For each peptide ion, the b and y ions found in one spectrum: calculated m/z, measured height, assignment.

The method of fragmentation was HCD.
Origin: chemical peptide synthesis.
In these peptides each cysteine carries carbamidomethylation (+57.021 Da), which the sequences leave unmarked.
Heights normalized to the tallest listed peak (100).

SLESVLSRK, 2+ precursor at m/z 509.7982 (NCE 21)
peak_mz: 147.113 | height: 14 | ion: y1
peak_mz: 201.123 | height: 73 | ion: b2
peak_mz: 303.214 | height: 6 | ion: y2
peak_mz: 330.166 | height: 31 | ion: b3
peak_mz: 345.219 | height: 11 | ion: y6 2+
peak_mz: 390.246 | height: 32 | ion: y3
peak_mz: 409.740 | height: 97 | ion: y7 2+
peak_mz: 417.198 | height: 12 | ion: b4
peak_mz: 466.282 | height: 10 | ion: y8 2+
peak_mz: 503.330 | height: 84 | ion: y4
peak_mz: 516.266 | height: 14 | ion: b5
peak_mz: 602.398 | height: 31 | ion: y5
peak_mz: 689.430 | height: 82 | ion: y6
peak_mz: 818.473 | height: 100 | ion: y7
peak_mz: 872.484 | height: 19 | ion: b8

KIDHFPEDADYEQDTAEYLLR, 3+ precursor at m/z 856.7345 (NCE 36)
peak_mz: 175.119 | height: 64 | ion: y1
peak_mz: 288.203 | height: 23 | ion: y2
peak_mz: 357.213 | height: 8 | ion: b3
peak_mz: 401.287 | height: 25 | ion: y3
peak_mz: 434.222 | height: 9 | ion: b7 2+
peak_mz: 491.735 | height: 17 | ion: b8 2+
peak_mz: 494.272 | height: 32 | ion: b4
peak_mz: 527.254 | height: 6 | ion: b9 2+
peak_mz: 564.350 | height: 78 | ion: y4
peak_mz: 584.767 | height: 42 | ion: b10 2+
peak_mz: 641.341 | height: 91 | ion: b5
peak_mz: 666.299 | height: 6 | ion: b11 2+
peak_mz: 693.393 | height: 55 | ion: y5
peak_mz: 764.430 | height: 74 | ion: y6
peak_mz: 865.478 | height: 100 | ion: y7
peak_mz: 980.505 | height: 94 | ion: y8
peak_mz: 982.463 | height: 21 | ion: b8
peak_mz: 1053.500 | height: 9 | ion: b9
peak_mz: 1108.563 | height: 66 | ion: y9
peak_mz: 1168.527 | height: 45 | ion: b10
peak_mz: 1237.606 | height: 27 | ion: y10
peak_mz: 1331.590 | height: 13 | ion: b11
peak_mz: 1400.669 | height: 6 | ion: y11
peak_mz: 1460.633 | height: 6 | ion: b12
peak_mz: 1515.696 | height: 5 | ion: y12

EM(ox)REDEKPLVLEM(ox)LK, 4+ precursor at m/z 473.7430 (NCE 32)
peak_mz: 147.113 | height: 23 | ion: y1
peak_mz: 260.197 | height: 23 | ion: y2
peak_mz: 277.085 | height: 14 | ion: b2
peak_mz: 325.183 | height: 19 | ion: y5 2+
peak_mz: 407.232 | height: 34 | ion: y3
peak_mz: 433.186 | height: 1 | ion: b3
peak_mz: 467.700 | height: 4 | ion: b7 2+
peak_mz: 479.786 | height: 3 | ion: y8 2+
peak_mz: 516.227 | height: 8 | ion: b8 2+
peak_mz: 536.275 | height: 100 | ion: y4
peak_mz: 572.769 | height: 19 | ion: b9 2+
peak_mz: 588.307 | height: 2 | ion: y14 3+
peak_mz: 622.303 | height: 10 | ion: b10 2+
peak_mz: 649.359 | height: 100 | ion: y5
peak_mz: 665.868 | height: 2 | ion: y11 2+
peak_mz: 677.256 | height: 8 | ion: b5
peak_mz: 678.845 | height: 1 | ion: b11 2+
peak_mz: 748.427 | height: 11 | ion: y6
peak_mz: 806.299 | height: 13 | ion: b6
peak_mz: 808.440 | height: 3 | ion: y13 2+
peak_mz: 861.511 | height: 1 | ion: y7
peak_mz: 934.393 | height: 8 | ion: b7
peak_mz: 958.564 | height: 2 | ion: y8
peak_mz: 1031.446 | height: 1 | ion: b8

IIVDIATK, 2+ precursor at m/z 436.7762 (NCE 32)
peak_mz: 147.113 | height: 9 | ion: y1
peak_mz: 227.175 | height: 26 | ion: b2
peak_mz: 248.160 | height: 37 | ion: y2
peak_mz: 319.198 | height: 33 | ion: y3
peak_mz: 326.244 | height: 3 | ion: b3
peak_mz: 432.282 | height: 31 | ion: y4
peak_mz: 441.271 | height: 3 | ion: b4
peak_mz: 547.309 | height: 43 | ion: y5
peak_mz: 646.377 | height: 100 | ion: y6
peak_mz: 759.461 | height: 26 | ion: y7

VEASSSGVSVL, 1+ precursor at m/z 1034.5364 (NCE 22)
peak_mz: 300.155 | height: 2 | ion: b3
peak_mz: 318.202 | height: 1 | ion: y3
peak_mz: 387.187 | height: 3 | ion: b4
peak_mz: 474.219 | height: 2 | ion: b5
peak_mz: 474.292 | height: 3 | ion: y5
peak_mz: 561.251 | height: 6 | ion: b6
peak_mz: 561.324 | height: 12 | ion: y6
peak_mz: 618.273 | height: 30 | ion: b7
peak_mz: 648.356 | height: 10 | ion: y7
peak_mz: 717.341 | height: 100 | ion: b8
peak_mz: 735.388 | height: 9 | ion: y8
peak_mz: 804.373 | height: 42 | ion: b9
peak_mz: 806.425 | height: 13 | ion: y9
peak_mz: 903.442 | height: 67 | ion: b10

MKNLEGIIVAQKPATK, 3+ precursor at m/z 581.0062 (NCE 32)
peak_mz: 147.113 | height: 18 | ion: y1
peak_mz: 248.160 | height: 15 | ion: y2
peak_mz: 260.143 | height: 31 | ion: b2
peak_mz: 272.676 | height: 1 | ion: y5 2+
peak_mz: 319.198 | height: 4 | ion: y3
peak_mz: 336.706 | height: 3 | ion: y6 2+
peak_mz: 372.224 | height: 26 | ion: y7 2+
peak_mz: 374.186 | height: 18 | ion: b3
peak_mz: 393.713 | height: 8 | ion: b7 2+
peak_mz: 416.250 | height: 100 | ion: y4
peak_mz: 421.758 | height: 29 | ion: y8 2+
peak_mz: 450.255 | height: 5 | ion: b8 2+
peak_mz: 478.300 | height: 16 | ion: y9 2+
peak_mz: 487.270 | height: 6 | ion: b4
peak_mz: 534.842 | height: 2 | ion: y10 2+
peak_mz: 544.345 | height: 30 | ion: y5
peak_mz: 563.353 | height: 13 | ion: y11 2+
peak_mz: 616.312 | height: 8 | ion: b5
peak_mz: 627.874 | height: 17 | ion: y12 2+
peak_mz: 672.404 | height: 32 | ion: y6
peak_mz: 673.334 | height: 12 | ion: b6
peak_mz: 684.417 | height: 14 | ion: y13 2+
peak_mz: 741.438 | height: 38 | ion: y14 2+
peak_mz: 743.441 | height: 99 | ion: y7
peak_mz: 747.429 | height: 2 | ion: b14 2+
peak_mz: 786.418 | height: 60 | ion: b7
peak_mz: 805.485 | height: 15 | ion: y15 2+
peak_mz: 842.509 | height: 69 | ion: y8
peak_mz: 899.502 | height: 30 | ion: b8
peak_mz: 955.594 | height: 30 | ion: y9
peak_mz: 998.570 | height: 4 | ion: b9
peak_mz: 1068.678 | height: 2 | ion: y10
peak_mz: 1125.699 | height: 8 | ion: y11
peak_mz: 1254.742 | height: 5 | ion: y12

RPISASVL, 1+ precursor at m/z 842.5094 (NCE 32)
peak_mz: 254.161 | height: 51 | ion: b2
peak_mz: 367.245 | height: 11 | ion: b3
peak_mz: 454.277 | height: 19 | ion: b4
peak_mz: 525.314 | height: 22 | ion: b5
peak_mz: 612.346 | height: 35 | ion: b6
peak_mz: 686.408 | height: 35 | ion: y7
peak_mz: 711.415 | height: 100 | ion: b7

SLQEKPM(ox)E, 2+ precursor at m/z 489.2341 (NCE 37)
peak_mz: 148.060 | height: 6 | ion: y1
peak_mz: 201.123 | height: 18 | ion: b2
peak_mz: 295.096 | height: 12 | ion: y2
peak_mz: 329.182 | height: 1 | ion: b3
peak_mz: 392.149 | height: 100 | ion: y3
peak_mz: 520.244 | height: 17 | ion: y4
peak_mz: 649.286 | height: 12 | ion: y5
peak_mz: 777.345 | height: 11 | ion: y6

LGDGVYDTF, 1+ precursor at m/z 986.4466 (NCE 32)
peak_mz: 166.086 | height: 27 | ion: y1
peak_mz: 171.113 | height: 18 | ion: b2
peak_mz: 267.134 | height: 99 | ion: y2
peak_mz: 286.140 | height: 53 | ion: b3
peak_mz: 343.161 | height: 100 | ion: b4
peak_mz: 382.161 | height: 10 | ion: y3
peak_mz: 442.230 | height: 60 | ion: b5
peak_mz: 545.224 | height: 26 | ion: y4
peak_mz: 605.293 | height: 24 | ion: b6
peak_mz: 720.320 | height: 13 | ion: b7
peak_mz: 821.368 | height: 7 | ion: b8

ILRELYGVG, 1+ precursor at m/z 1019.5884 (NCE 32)
peak_mz: 227.175 | height: 45 | ion: b2
peak_mz: 383.277 | height: 90 | ion: b3
peak_mz: 512.319 | height: 63 | ion: b4
peak_mz: 625.403 | height: 53 | ion: b5
peak_mz: 788.466 | height: 51 | ion: b6
peak_mz: 793.420 | height: 57 | ion: y7
peak_mz: 845.488 | height: 47 | ion: b7
peak_mz: 944.556 | height: 100 | ion: b8

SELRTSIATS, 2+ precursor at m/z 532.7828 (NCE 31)
peak_mz: 106.050 | height: 12 | ion: y1
peak_mz: 207.098 | height: 50 | ion: y2
peak_mz: 217.082 | height: 13 | ion: b2
peak_mz: 278.135 | height: 4 | ion: y3
peak_mz: 337.677 | height: 4 | ion: b6 2+
peak_mz: 394.219 | height: 3 | ion: b7 2+
peak_mz: 429.738 | height: 6 | ion: b8 2+
peak_mz: 480.261 | height: 16 | ion: b9 2+
peak_mz: 486.267 | height: 4 | ion: b4
peak_mz: 587.315 | height: 3 | ion: b5
peak_mz: 674.347 | height: 16 | ion: b6
peak_mz: 735.400 | height: 3 | ion: y7
peak_mz: 787.431 | height: 58 | ion: b7
peak_mz: 848.484 | height: 7 | ion: y8
peak_mz: 858.468 | height: 100 | ion: b8
peak_mz: 959.516 | height: 13 | ion: b9

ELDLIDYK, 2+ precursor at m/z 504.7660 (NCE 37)
peak_mz: 147.113 | height: 33 | ion: y1
peak_mz: 243.134 | height: 3 | ion: b2
peak_mz: 310.176 | height: 100 | ion: y2
peak_mz: 358.161 | height: 3 | ion: b3
peak_mz: 425.203 | height: 39 | ion: y3
peak_mz: 538.287 | height: 22 | ion: y4
peak_mz: 651.371 | height: 8 | ion: y5
peak_mz: 766.398 | height: 11 | ion: y6

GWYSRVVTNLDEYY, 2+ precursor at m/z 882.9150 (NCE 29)
peak_mz: 182.081 | height: 29 | ion: y1
peak_mz: 244.108 | height: 31 | ion: b2
peak_mz: 345.145 | height: 81 | ion: y2
peak_mz: 407.171 | height: 4 | ion: b3
peak_mz: 474.187 | height: 2 | ion: y3
peak_mz: 494.203 | height: 1 | ion: b4
peak_mz: 532.270 | height: 7 | ion: b9 2+
peak_mz: 588.812 | height: 9 | ion: b10 2+
peak_mz: 589.214 | height: 1 | ion: y4
peak_mz: 646.325 | height: 12 | ion: b11 2+
peak_mz: 650.305 | height: 16 | ion: b5
peak_mz: 710.846 | height: 9 | ion: b12 2+
peak_mz: 749.373 | height: 21 | ion: b6
peak_mz: 848.441 | height: 84 | ion: b7
peak_mz: 917.389 | height: 3 | ion: y7
peak_mz: 949.489 | height: 25 | ion: b8
peak_mz: 1063.532 | height: 35 | ion: b9
peak_mz: 1176.616 | height: 33 | ion: b10
peak_mz: 1291.643 | height: 50 | ion: b11
peak_mz: 1358.659 | height: 7 | ion: y11
peak_mz: 1420.686 | height: 100 | ion: b12
peak_mz: 1521.722 | height: 4 | ion: y12
peak_mz: 1583.749 | height: 5 | ion: b13

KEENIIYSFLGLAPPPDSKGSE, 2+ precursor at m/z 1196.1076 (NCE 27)
peak_mz: 148.060 | height: 1 | ion: y1
peak_mz: 235.092 | height: 1 | ion: y2
peak_mz: 387.187 | height: 1 | ion: b3
peak_mz: 420.209 | height: 1 | ion: y4
peak_mz: 507.241 | height: 12 | ion: y5
peak_mz: 614.314 | height: 7 | ion: b5
peak_mz: 719.321 | height: 5 | ion: y7
peak_mz: 727.398 | height: 9 | ion: b6
peak_mz: 816.373 | height: 14 | ion: y8
peak_mz: 890.462 | height: 6 | ion: b7
peak_mz: 913.426 | height: 100 | ion: y9
peak_mz: 977.494 | height: 4 | ion: b8
peak_mz: 984.463 | height: 17 | ion: y10
peak_mz: 1079.065 | height: 3 | ion: b20 2+
peak_mz: 1097.547 | height: 1 | ion: y11
peak_mz: 1122.581 | height: 5 | ion: b21 2+
peak_mz: 1124.562 | height: 4 | ion: b9
peak_mz: 1154.569 | height: 8 | ion: y12
peak_mz: 1237.646 | height: 5 | ion: b10
peak_mz: 1267.653 | height: 2 | ion: y13
peak_mz: 1294.668 | height: 2 | ion: b11
peak_mz: 1407.752 | height: 4 | ion: b12
peak_mz: 1478.789 | height: 13 | ion: b13
peak_mz: 1501.753 | height: 1 | ion: y15